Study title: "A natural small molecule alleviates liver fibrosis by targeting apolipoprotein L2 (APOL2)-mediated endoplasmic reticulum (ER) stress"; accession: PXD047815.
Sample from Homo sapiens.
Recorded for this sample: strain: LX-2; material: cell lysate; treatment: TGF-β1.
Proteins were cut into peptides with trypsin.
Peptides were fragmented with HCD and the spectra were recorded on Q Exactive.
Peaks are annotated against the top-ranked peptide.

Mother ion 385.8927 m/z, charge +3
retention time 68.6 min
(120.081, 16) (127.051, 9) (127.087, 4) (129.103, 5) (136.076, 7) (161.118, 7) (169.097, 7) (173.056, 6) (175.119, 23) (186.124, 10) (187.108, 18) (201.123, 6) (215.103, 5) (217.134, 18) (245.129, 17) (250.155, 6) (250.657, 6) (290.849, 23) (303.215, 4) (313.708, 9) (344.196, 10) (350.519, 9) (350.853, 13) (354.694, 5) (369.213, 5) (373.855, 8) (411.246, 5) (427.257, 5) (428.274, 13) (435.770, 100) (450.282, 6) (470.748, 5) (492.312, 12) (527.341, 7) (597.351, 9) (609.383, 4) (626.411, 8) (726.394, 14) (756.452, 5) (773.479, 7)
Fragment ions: 175.119 y1, 428.274 y3, 527.341 y4, 626.411 y5, 313.708 y5++, 773.479 y6, 435.770 y7++, 290.849 y7+++, 492.312 y8++, 173.056 b2, 411.246 y3-NH3, 609.383 y5-NH3, 756.452 y6-NH3, 427.257 y7-NH3++, 217.134 PF-CO internal, 245.129 PF internal, 344.196 PFV internal, 120.081 imm F
ID: GDLPFVVPRR
How sure: high
Mods: none; Chemical formula: C53H86N16O13; Monoisotopic mass: 1154.6560 Da; Matched intensity: 63%; Bond coverage: 7 of 9; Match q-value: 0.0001; Source protein: Myosin-9 (MYH9, P35579); Precursor neutral mass: 1154.656 Da